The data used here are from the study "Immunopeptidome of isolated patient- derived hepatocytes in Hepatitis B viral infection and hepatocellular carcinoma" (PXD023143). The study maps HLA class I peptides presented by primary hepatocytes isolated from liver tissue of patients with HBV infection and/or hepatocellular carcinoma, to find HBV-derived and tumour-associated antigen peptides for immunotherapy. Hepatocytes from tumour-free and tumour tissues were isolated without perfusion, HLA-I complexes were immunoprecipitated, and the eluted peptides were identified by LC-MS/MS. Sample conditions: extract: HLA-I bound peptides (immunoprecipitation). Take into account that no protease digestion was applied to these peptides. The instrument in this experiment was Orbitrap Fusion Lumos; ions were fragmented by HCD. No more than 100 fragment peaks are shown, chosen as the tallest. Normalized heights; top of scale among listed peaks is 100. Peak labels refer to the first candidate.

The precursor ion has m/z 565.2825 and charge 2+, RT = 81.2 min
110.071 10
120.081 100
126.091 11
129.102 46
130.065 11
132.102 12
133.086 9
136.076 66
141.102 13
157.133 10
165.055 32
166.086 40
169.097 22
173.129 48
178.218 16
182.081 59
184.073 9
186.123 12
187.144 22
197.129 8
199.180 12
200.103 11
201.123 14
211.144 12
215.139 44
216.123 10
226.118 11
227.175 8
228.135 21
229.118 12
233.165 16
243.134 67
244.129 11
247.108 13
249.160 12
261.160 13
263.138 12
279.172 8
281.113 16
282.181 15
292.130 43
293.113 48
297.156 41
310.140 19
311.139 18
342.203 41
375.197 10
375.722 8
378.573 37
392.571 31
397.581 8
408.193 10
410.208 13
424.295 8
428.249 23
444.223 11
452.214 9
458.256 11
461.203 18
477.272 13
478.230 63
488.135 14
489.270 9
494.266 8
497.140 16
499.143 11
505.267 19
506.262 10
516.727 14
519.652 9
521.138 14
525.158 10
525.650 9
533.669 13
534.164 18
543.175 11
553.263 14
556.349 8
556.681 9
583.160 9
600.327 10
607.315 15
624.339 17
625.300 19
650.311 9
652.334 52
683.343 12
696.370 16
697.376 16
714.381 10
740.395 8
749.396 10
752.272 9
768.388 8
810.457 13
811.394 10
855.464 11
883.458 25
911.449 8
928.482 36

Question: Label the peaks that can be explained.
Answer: immonium F 120.081 | immonium Y 136.076 | y1 182.081 | a2 215.139 | b2 243.134 | y2-H2O 292.130 | y2-NH3 293.113 | int. PAQ 297.156 | y2 310.140 | b3 342.203 | int. YFP 408.193 | int. VYF 410.208 | int. FPAQ 444.223 | y4-NH3 461.203 | a4 477.272 | y4 478.230 | b4 505.267 | a5 624.339 | y5 625.300 | b5 652.334

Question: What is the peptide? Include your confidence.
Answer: LEVYFPAQY, probability 99%

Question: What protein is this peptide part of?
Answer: Hydroxymethylglutaryl-CoA synthase, mitochondrial (HMGCS2, P54868), residues 59 to 67.